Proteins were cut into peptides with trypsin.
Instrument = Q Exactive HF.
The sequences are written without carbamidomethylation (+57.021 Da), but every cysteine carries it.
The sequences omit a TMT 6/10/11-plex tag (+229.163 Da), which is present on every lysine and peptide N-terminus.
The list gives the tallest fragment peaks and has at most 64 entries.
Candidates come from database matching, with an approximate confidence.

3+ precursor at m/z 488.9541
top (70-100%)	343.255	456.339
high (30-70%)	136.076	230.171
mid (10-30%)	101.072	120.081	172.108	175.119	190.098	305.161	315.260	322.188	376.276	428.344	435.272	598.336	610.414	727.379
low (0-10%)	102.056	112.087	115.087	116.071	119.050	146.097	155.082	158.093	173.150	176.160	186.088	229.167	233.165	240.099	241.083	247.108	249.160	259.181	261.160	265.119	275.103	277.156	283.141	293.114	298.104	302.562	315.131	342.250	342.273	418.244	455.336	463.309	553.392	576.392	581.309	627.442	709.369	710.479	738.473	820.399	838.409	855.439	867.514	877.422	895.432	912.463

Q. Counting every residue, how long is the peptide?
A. 10 residues long.

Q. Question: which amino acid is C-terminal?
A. It is arginine (R).

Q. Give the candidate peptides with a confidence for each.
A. {"LIPGQEYIFR": "99%"}

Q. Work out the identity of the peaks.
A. 343.255 = b1; 456.339 = b2; 230.171 = tag ion; 136.076 = Y immonium; 175.119 = y1; 315.260 = a1; 598.336 = y4; 322.188 = y2; 428.344 = a2; 610.414 = b4; 305.161 = y2-NH3; 435.272 = y3; 727.379 = y5; 120.081 = F immonium; 101.072 = Q immonium; 158.093 = y1-NH3; 249.160 = int YI-CO; 265.119 = int EY-CO; 283.141 = int PGQ; 895.432 = y7-NH3; 293.114 = int EY; 155.082 = int PG; 102.056 = E immonium; 838.409 = y6-NH3; 912.463 = y7; 233.165 = int IF-CO; 709.369 = y5-H2O; 418.244 = y3-NH3; 710.479 = a5; 738.473 = b5; 261.160 = int IF; 277.156 = int YI; 112.087 = R-NH3 immonium; 867.514 = b6; 553.392 = b3; 186.088 = int GQ; 315.131 = int GQE; 581.309 = y4-NH3; 275.103 = int EY-H2O; 855.439 = y6

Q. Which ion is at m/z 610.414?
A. m/z 610.414 corresponds to b4, i.e. the first 4 residues (LIPG), charge 1+.

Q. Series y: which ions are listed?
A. y1, y2, y3, y4, y5, y6 and y7.

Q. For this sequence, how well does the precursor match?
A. Referenced to the computed m/z of 488.9519, the error is +4.5 ppm.